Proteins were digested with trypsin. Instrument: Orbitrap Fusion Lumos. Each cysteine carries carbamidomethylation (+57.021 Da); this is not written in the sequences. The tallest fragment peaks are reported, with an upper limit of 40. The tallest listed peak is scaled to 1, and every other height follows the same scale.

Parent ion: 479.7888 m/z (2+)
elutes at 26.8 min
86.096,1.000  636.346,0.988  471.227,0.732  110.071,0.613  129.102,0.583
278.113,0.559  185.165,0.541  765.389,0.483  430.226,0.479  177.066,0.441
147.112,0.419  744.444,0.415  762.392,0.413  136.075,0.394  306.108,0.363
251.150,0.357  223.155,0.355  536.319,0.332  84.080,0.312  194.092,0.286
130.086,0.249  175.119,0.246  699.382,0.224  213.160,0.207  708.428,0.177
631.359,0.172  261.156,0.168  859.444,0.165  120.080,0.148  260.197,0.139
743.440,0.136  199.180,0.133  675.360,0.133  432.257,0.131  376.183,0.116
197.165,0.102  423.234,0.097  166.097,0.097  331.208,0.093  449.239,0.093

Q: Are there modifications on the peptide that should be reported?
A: None.

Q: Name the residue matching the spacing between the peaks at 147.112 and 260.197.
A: Delta = 113.085; match: leucine or isoleucine (L/I) (residue mass 113.084).

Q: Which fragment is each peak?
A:
mz,ion
147.112,y1 +K
260.197,y2 +I
708.428,y6
251.150,b2 +HL
423.234,b4 +TA
536.319,b5 +I
699.382,b6 +Y
129.102,y1-18
130.086,y1-17
223.155,a2
449.239,int(TAIY)
84.080,K-17 immonium
86.096,L/I immonium
110.071,H immonium
136.075,Y immonium

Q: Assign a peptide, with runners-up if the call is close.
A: HLTAIYIK
Probability: 0.99

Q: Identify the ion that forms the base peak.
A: m/z 86.096 is L/I immonium: the immonium ion of leucine or isoleucine.

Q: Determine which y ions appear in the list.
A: y1, y2 and y6.